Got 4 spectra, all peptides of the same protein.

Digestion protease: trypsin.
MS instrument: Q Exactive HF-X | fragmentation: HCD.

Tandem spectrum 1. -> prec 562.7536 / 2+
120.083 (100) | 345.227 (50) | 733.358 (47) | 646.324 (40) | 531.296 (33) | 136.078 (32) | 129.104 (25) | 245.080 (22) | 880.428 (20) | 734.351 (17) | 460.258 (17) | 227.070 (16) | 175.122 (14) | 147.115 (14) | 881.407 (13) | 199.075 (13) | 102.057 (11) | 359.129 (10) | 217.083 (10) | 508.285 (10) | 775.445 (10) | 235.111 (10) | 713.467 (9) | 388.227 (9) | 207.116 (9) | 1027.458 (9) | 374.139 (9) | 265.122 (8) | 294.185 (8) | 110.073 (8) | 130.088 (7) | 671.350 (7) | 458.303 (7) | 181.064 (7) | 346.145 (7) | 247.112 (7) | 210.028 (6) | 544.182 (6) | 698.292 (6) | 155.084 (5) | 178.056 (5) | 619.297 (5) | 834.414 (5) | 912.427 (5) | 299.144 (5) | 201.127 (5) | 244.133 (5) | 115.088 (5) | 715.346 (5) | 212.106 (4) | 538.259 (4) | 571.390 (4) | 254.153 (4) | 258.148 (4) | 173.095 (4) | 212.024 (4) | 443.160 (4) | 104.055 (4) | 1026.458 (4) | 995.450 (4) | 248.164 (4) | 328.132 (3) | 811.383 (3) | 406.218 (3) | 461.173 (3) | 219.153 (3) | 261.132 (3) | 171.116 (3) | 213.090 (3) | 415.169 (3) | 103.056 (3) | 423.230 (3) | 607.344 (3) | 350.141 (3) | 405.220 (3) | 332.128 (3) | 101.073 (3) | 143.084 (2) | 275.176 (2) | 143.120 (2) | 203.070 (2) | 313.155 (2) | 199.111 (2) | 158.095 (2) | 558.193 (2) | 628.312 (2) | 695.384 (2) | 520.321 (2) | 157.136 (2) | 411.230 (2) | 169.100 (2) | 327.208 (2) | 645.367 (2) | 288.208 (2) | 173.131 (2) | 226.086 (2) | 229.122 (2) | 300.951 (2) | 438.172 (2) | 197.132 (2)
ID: EDFSDADGLR
Reliability: 0.99
Peak assignments:
120.08	immonium F
345.23	y3+
733.36	y7+
646.32	y6+
531.30	y5+
245.08	b2+
880.43	y8+
460.26	y4+
227.07	b2-H2O+
175.12	y1+
102.06	a1+
217.08	a2+
235.11	internal-FS
207.12	internal-FS-CO
374.14	b3-H2O+
715.35	y7-H2O+
995.45	y9+
461.17	b4-H2O+
171.12	internal-GL
350.14	internal-DFS
332.13	internal-DFS-H2O
143.12	internal-GL-CO
203.07	internal-SD
158.10	y1-NH3+
628.31	y6-H2O+
288.21	y2+

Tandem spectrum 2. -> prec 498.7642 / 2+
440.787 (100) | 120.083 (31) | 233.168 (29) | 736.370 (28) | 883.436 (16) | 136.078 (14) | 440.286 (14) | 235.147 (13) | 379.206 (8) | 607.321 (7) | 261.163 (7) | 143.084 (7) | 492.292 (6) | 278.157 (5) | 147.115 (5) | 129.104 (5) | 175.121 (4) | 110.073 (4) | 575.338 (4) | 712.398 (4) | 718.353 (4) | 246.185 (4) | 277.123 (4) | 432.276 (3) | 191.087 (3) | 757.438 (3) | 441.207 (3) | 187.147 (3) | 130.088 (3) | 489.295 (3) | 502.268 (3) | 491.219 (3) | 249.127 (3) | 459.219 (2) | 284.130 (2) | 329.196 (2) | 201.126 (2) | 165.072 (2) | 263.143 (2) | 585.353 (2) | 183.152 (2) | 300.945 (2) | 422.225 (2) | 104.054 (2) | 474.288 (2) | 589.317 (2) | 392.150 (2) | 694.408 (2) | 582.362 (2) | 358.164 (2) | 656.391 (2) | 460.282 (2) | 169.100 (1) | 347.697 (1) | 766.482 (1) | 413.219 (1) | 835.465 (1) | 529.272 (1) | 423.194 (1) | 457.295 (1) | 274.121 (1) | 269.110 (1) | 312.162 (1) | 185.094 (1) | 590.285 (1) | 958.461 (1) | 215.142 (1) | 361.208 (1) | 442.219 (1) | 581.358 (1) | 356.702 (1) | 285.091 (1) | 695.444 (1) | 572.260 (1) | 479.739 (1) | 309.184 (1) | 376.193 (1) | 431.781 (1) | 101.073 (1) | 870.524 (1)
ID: LFEDITMK
Reliability: 0.99
Peak assignments:
120.08	immonium F
233.17	a2+
736.37	y6+
883.44	y7+
379.21	y3+
607.32	y5+
261.16	b2+
492.29	y4+
278.16	y2+
147.12	y1+
129.10	y1-H2O+
718.35	y6-H2O+
130.09	y1-NH3+
104.05	immonium M
392.15	internal-FED
358.16	internal-EDI
442.22	y7++

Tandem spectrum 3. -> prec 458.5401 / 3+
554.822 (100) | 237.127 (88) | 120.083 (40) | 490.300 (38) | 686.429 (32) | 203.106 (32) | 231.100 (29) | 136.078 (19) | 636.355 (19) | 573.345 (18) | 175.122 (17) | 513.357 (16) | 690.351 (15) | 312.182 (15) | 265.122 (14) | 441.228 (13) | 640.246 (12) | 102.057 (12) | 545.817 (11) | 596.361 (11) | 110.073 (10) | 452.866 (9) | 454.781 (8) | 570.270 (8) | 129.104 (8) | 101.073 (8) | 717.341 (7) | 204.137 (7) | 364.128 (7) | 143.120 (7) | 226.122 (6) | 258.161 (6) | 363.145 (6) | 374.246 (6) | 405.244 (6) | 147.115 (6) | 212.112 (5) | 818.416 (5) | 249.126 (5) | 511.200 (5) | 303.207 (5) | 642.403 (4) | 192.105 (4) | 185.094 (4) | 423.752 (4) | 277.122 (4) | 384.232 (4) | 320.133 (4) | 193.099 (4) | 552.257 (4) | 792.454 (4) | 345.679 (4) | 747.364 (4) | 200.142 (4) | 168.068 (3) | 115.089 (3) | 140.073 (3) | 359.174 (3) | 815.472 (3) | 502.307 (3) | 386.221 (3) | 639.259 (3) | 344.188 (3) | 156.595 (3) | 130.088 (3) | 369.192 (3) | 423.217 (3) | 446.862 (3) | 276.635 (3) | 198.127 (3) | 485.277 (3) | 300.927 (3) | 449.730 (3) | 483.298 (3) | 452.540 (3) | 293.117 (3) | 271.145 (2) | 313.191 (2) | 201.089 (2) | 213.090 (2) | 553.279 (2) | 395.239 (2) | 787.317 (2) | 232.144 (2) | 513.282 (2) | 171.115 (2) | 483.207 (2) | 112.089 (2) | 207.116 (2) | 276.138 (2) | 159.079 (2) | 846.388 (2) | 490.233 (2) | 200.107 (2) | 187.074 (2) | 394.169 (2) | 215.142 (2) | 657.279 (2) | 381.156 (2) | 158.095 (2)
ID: QDHFEFEEHR
Reliability: 0.99
Peak assignments:
120.08	immonium F
175.12	y1+
312.18	y2+
441.23	y3+
640.25	b5-NH3+
102.06	immonium E
110.07	immonium H
452.87	prec-NH3+++
570.27	y4+
101.07	a1+
717.34	y5+
364.13	b3-NH3+
363.15	b3-H2O+
212.11	y3-H2O++
511.20	b4-NH3+
277.12	y4-NH3++
320.13	b5-H2O++
552.26	y4-H2O+
359.17	y5++
639.26	b5-H2O+
156.60	y2++
423.22	y3-H2O+
276.64	y4-H2O++
452.54	prec-H2O+++
787.32	b6-NH3+
112.09	immonium R-NH3
846.39	y6+
381.16	b3+
158.10	y1-NH3+
Probably mixed in: TELAQAVGK, charge 2, m/z 458.76; its peaks: y1+ 147.12, y2+ 204.14, b2+ 231.10, y3+ 303.21, b3+ 344.19, y4+ 374.25, y5+ 502.31, y6+ 573.35, y7+ 686.43, y8+ 815.47

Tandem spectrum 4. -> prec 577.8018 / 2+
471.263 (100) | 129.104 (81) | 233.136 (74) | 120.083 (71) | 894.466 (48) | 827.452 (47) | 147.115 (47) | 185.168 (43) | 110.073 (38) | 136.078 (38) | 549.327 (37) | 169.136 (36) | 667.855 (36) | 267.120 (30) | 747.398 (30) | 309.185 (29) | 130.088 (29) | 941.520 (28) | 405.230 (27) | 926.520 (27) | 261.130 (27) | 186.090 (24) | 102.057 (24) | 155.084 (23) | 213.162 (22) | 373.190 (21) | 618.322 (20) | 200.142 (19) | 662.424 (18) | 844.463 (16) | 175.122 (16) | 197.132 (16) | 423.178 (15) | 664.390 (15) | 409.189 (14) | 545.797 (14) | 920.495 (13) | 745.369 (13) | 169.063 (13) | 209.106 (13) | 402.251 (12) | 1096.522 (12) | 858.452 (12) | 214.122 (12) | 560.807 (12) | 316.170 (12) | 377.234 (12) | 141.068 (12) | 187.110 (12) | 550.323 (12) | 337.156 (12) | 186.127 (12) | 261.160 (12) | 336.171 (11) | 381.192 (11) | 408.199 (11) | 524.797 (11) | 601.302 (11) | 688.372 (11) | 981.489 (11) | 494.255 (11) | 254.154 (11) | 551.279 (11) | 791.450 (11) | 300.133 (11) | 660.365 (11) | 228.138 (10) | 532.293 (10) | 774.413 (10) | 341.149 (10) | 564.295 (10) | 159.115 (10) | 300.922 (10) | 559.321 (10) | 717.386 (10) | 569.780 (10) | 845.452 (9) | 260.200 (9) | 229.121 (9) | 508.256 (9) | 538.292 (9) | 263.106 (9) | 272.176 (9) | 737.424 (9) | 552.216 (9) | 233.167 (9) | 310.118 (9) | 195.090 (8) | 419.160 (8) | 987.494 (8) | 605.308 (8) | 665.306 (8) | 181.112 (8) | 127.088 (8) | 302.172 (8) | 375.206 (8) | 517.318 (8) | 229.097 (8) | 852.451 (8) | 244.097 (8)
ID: M(ox)LFSGDEVLK
Reliability: 0.98
Peak assignments:
129.10	y1-H2O+
233.14	a2+
120.08	immonium F
894.47	y8+
147.12	y1+
747.40	y7+
130.09	y1-NH3+
261.13	b2+
102.06	immonium E
197.13	b2-CH4SO+
545.80	prec-CH4SO++
408.20	b3+
660.37	y6+
260.20	y2+
302.17	y5++
Probably mixed in: ANNVVDGHVYFQLTR, charge 3, m/z 578.31; its peaks: y1+ 175.12, b2+ 186.09, b3+ 300.13, y4+ 517.32, y5+ 664.39, y6+ 827.45, y7+ 926.52

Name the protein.
ABC transporter ATP-binding protein (ykpA, A0A1D2KY73, Brochothrix thermosphacta).

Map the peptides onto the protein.
LFEDITMK (17-24), QDHFEFEEHR (72-81), EDFSDADGLR (107-116), MLFSGDEVLK (426-435).

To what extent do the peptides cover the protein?
Coverage by residue: 38 of 529 (7%).